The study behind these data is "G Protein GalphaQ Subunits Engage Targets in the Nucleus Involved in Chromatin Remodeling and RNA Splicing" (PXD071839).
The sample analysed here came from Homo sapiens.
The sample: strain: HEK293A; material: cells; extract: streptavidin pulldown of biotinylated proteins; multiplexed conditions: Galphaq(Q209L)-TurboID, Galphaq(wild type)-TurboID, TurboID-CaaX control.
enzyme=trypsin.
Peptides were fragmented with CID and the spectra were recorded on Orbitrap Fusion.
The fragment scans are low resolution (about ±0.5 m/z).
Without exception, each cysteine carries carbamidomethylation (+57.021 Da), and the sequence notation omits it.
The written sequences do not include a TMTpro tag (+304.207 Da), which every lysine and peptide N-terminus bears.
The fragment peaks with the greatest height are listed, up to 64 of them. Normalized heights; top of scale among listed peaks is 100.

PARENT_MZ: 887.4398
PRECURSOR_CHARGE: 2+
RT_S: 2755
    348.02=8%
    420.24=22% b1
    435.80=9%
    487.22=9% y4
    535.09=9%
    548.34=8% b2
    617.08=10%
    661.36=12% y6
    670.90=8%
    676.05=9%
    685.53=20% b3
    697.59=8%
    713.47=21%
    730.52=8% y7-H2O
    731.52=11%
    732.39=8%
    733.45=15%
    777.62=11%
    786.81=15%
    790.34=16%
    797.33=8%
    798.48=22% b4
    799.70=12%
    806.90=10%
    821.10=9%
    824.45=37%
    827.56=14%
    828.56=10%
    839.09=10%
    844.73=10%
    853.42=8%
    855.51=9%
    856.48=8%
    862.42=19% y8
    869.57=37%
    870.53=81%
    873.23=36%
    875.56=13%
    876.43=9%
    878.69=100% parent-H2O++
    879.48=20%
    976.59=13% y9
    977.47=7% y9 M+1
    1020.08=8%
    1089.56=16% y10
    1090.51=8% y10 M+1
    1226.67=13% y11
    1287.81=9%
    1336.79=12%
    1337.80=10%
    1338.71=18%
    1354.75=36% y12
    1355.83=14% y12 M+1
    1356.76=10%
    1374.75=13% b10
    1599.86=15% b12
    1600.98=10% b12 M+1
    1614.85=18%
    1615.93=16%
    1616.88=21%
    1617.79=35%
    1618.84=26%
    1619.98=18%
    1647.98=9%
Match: DQHLNNSSSSPQR
How sure: almost certain, 99%
PTMs: only the fixed ones
Elemental formula: C65[13C]7H117N23[15N]2O27
Precursor mass error: -4.3 ppm
Share of listed intensity explained: 34%
Bond coverage: 9 of 12
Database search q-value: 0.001
Neutral mass: 1772.865 Da
Order taken from the database: N6-S7, P11-Q12